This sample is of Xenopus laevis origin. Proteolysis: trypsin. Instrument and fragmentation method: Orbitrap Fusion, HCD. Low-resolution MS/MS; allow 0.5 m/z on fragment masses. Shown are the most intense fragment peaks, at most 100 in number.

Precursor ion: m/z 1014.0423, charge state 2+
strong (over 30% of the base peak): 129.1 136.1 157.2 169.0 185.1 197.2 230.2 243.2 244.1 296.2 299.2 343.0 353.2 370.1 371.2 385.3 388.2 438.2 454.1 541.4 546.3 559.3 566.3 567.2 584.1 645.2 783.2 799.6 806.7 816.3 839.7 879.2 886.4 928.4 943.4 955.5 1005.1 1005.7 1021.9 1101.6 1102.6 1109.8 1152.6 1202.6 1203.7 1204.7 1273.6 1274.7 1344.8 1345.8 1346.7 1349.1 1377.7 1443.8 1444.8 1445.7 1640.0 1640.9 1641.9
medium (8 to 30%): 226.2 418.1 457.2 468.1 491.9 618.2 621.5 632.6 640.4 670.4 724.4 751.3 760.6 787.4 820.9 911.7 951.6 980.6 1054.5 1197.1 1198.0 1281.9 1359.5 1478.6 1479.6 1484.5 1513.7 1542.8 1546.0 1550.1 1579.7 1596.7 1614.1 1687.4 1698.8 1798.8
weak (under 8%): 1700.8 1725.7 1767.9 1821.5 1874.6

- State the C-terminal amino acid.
  Lysine (K)

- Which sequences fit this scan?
  * QTSAPVVAATSAANLVEQAAK	99%

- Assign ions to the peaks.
  546.3: y5, 645.2: y6, 943.4: y9, 1101.6: y11, 1202.6: y12, 1273.6: y13, 1344.8: y14, 1443.8: y15, 1542.8: y16, 1640.0: y17, 230.2: b2, 388.2: b4, 129.1: y1-H2O, 299.2: b3-H2O, 370.1: b4-H2O, 566.3: b6-H2O, 567.2: b6-NH3, 457.2: a5, 1005.1: parent-H2O++, 1102.6: y11 isotope, 1345.8: y14 isotope